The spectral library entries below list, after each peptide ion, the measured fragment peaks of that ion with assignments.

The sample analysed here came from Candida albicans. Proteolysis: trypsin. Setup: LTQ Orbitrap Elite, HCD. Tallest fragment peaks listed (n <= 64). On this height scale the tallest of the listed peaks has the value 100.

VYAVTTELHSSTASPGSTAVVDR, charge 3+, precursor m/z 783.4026
136.08[100.0] imm(Y)
235.15[63.5] a2
436.19[61.1]
289.12[55.8]
263.14[51.4] b2
120.08[47.6]
901.48[36.2] y9
334.18[35.3] b3
175.12[33.4] y1
261.12[32.5]
207.11[31.2] int. YA-CO
507.23[28.0]
129.10[27.5]
110.07[25.2] imm(H)
347.19[23.8]
235.11[21.9] int. YA
147.11[21.5]
276.16[20.5]
451.24[19.7] y9^2
1334.66[18.0] y14
258.15[17.3]
173.13[16.9] int. VT-CO
1043.53[16.2] y21^2
494.26[15.4]
408.19[14.3]
804.43[14.2] y8
169.13[13.7]
958.48[13.2] y19^2
765.36[10.9]
1169.52[10.7]
483.23[10.2]
201.12[10.0] int. VT
101.07[9.9]
965.47[9.9]
988.52[9.7] y10
774.89[9.6]
1008.50[9.6]
683.32[9.5]
736.36[9.2] y15^2
1059.54[9.1] y11
838.37[8.9]
1247.63[8.8] y13
239.12[8.8]
228.13[8.7]
670.31[8.6]
197.13[8.2]
727.35[8.1] y15-H2O^2
130.09[8.1]
669.81[8.1]
389.22[7.9] y3
828.40[7.4]
1116.48[7.2]
981.91[6.9]
949.44[6.8]
1471.74[6.7]
1055.46[6.7]
738.36[6.6]
488.28[6.4] y4
839.38[6.3]
764.37[6.2]
957.45[6.2]
1125.55[6.0]
1248.61[6.0]
681.34[5.9]
Estimated probability: 99%

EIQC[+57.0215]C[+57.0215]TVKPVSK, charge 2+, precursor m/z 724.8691
727.34[100.0]
462.27[22.8]
129.10[14.3] y1-H2O
430.27[13.1] y4
727.43[12.9]
255.15[12.4]
435.24[11.0]
215.14[10.9] a2
234.15[10.5] y2
479.18[9.9]
246.18[9.5]
136.08[9.1]
235.11[9.1]
147.11[8.7] y1
175.12[7.1]
207.11[7.1]
101.07[6.5] imm(Q)
707.35[6.0]
468.25[5.8]
418.21[5.6]
614.36[5.2]
197.13[5.0]
706.35[4.6]
595.30[4.5] y10-NH3^2
558.37[4.5] y5
120.08[4.4]
350.14[4.0]
272.17[3.7]
130.09[3.7] y1-NH3
361.21[3.5]
245.13[3.4]
293.11[3.4]
353.18[3.3] b3-H2O
550.26[3.3] b9-NH3^2
1078.55[3.3] y9
918.51[3.2] y8
490.25[3.0]
355.16[2.9]
594.80[2.6] y10-H2O^2
364.15[2.6]
216.13[2.5] y2-H2O
186.12[2.3]
225.12[2.3] b2-H2O
129.07[2.3]
332.13[2.3]
263.10[2.2]
581.33[2.2]
553.34[2.2]
158.09[2.1]
578.25[2.1]
245.08[2.1]
710.32[2.0]
758.48[2.0] y7
243.13[1.9] b2
112.09[1.9]
110.07[1.8]
201.12[1.7]
233.09[1.7]
568.27[1.6]
513.22[1.6] b4-H2O
715.86[1.5] prec-H2O^2
412.26[1.5] y4-H2O
133.04[1.4] imm(C(cam))
705.83[1.4]
Estimated probability: 99%

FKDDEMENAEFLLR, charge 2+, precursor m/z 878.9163
129.10[100.0]
756.88[41.9]
460.24[37.8]
120.08[31.3] imm(F)
1481.67[30.8] y12
211.15[24.6]
1237.57[24.5]
175.12[20.5] y1
1166.53[17.5]
411.26[15.0]
1122.57[14.5] y9
298.18[14.2]
136.08[14.1]
991.53[13.9] y8
147.11[13.8]
393.25[13.7]
1451.70[13.6]
169.13[13.5]
1095.49[12.6]
862.49[12.5] y7
197.13[11.9]
276.17[11.6] b2
183.15[11.4]
490.74[10.7]
280.17[10.6]
805.39[10.5] y13^2
110.07[10.5]
1366.64[9.9] y11
115.09[9.9]
1350.64[9.7]
1251.62[8.4] y10
391.20[8.1] b3
994.43[7.6]
482.30[7.3]
159.09[6.8]
548.36[6.6] y4
506.23[6.4] b4
1550.77[6.3]
130.09[6.2]
1008.46[6.1]
547.28[6.1]
215.14[5.4]
1452.68[5.1]
589.28[5.0]
201.12[4.9]
101.07[4.9]
736.36[4.8]
865.40[4.7]
1238.55[4.6]
310.21[4.6]
496.35[4.4]
677.40[4.4] y5
397.25[4.4]
252.11[4.3]
1090.52[4.3]
1108.49[4.3]
199.18[4.2]
442.23[4.2]
815.41[4.2]
258.15[4.1]
632.33[4.1]
254.15[4.0]
383.27[3.9]
283.14[3.9]
Estimated probability: 99%

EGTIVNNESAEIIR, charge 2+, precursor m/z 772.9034
263.12[100.0]
129.10[96.1]
327.17[82.0]
1045.53[70.6] y9
1144.60[56.7] y10
1172.66[47.8]
147.11[46.8]
310.18[38.5]
110.07[38.0]
429.25[37.8]
288.12[37.3] b3
270.11[34.9] b3-H2O
175.12[34.7] y1
199.18[33.4]
376.20[30.7]
244.09[29.0]
136.08[28.3]
355.20[28.2]
688.40[25.9] y6
130.09[25.9]
931.49[24.8] y8
230.12[24.8]
383.19[23.8] b4-H2O
337.15[23.6]
243.14[21.7]
235.12[21.5]
183.15[21.1]
365.15[20.5]
817.45[20.0] y7
290.08[19.8]
131.12[19.6]
211.15[19.2]
215.14[19.2]
337.19[19.2]
227.18[18.9]
757.38[18.9]
348.21[18.7]
285.13[18.4]
361.12[18.4]
102.06[18.2] a1
1029.52[18.1]
186.12[17.6]
356.22[17.2] int. EII
120.08[17.2]
274.12[17.0]
1088.59[16.7]
311.17[16.6]
373.21[16.2]
436.22[15.6]
1028.51[15.4] y9-NH3
948.47[15.3]
187.15[15.2]
756.40[15.0]
157.13[14.9]
202.08[14.4]
315.17[14.2]
260.20[13.7]
464.22[13.6]
474.20[13.1]
1075.55[12.4]
1258.69[12.3] y11 M+1
409.25[12.0]
1257.69[11.8] y11
658.40[11.8]
Estimated probability: 99%

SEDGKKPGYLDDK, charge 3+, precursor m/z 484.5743
129.10[100.0] y1-H2O
189.09[60.8] y3^2
807.39[35.3] y7
487.21[34.7]
262.14[32.7] y2
136.08[27.1] imm(Y)
147.11[26.4] y1
130.09[22.9] y1-NH3
217.08[22.8] b2
126.06[21.7]
365.65[20.6]
154.05[19.5]
171.08[17.8]
175.12[17.8]
186.12[16.0]
110.07[13.8]
486.34[11.4]
618.32[11.1] y11^2
465.20[10.5]
948.43[10.2]
490.26[9.4] y4
283.14[9.4]
102.06[9.3] imm(E)
710.34[8.8] y6
377.17[8.7] y3
318.15[8.5] int. PGY
708.31[8.5]
462.19[8.4]
546.26[8.1] int. PGYLD
795.33[8.0]
155.08[7.3]
951.44[6.9]
891.40[6.6]
144.07[6.5]
561.31[5.8]
226.12[5.5]
949.45[5.2]
478.21[5.1]
432.68[5.0]
935.49[5.0] y8
661.29[4.9] int. PGYLDD
245.11[4.9] y2-NH3
653.31[4.9] y5
112.09[4.8]
199.07[4.5] b2-H2O
806.40[4.5]
719.37[4.4]
449.90[4.3]
432.17[4.2]
449.56[4.1]
934.40[4.0]
560.81[4.0] y10^2
856.42[4.0]
674.35[3.9]
147.08[3.8]
301.15[3.8] int. DGK
789.38[3.8] y7-H2O
101.07[3.7]
130.05[3.6]
209.09[3.6]
429.25[3.6] int. DGKK
239.11[3.5]
543.27[3.5]
201.12[3.5]
Estimated probability: 99%